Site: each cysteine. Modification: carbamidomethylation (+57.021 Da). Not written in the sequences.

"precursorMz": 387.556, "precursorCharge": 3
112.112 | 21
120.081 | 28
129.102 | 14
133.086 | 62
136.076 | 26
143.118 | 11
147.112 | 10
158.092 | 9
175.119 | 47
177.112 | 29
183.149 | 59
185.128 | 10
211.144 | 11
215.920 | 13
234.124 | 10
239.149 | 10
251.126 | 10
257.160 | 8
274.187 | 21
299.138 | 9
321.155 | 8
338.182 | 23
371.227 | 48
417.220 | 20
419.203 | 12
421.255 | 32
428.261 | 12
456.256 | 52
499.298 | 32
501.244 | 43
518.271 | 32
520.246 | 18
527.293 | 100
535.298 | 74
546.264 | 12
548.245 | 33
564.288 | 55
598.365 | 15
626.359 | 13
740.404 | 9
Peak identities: 175.119: y1+ | 274.187: y2+ | 421.255: y3+ | 535.298: y4+ | 456.256: b4+ | 527.293: b5+ | 626.359: b6+ | 740.404: b7+ | 158.092: y1-NH3+ | 257.160: y2-NH3+ | 518.271: y4-NH3+ | 239.149: b2-NH3+ | 120.081: b2-NH3++ | 428.261: a4+ | 499.298: a5+ | 598.365: a6+
Putative peptide: VRAEAVNFVR - 99%
Modified residues: none; Intensity explained: 47%; Cleavages seen: 6 of 9; From protein: Probable cytosol aminopeptidase (pepA, B9L9L3)

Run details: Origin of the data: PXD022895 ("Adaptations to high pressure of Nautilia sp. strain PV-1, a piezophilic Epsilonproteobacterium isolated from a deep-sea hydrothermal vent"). Species: Nautilia sp. PV-1. Recorded for this sample: strain: PV-1; material: cells; genome: NZ_CP026530. Digestion was done with trypsin. Data were collected on Q Exactive HF.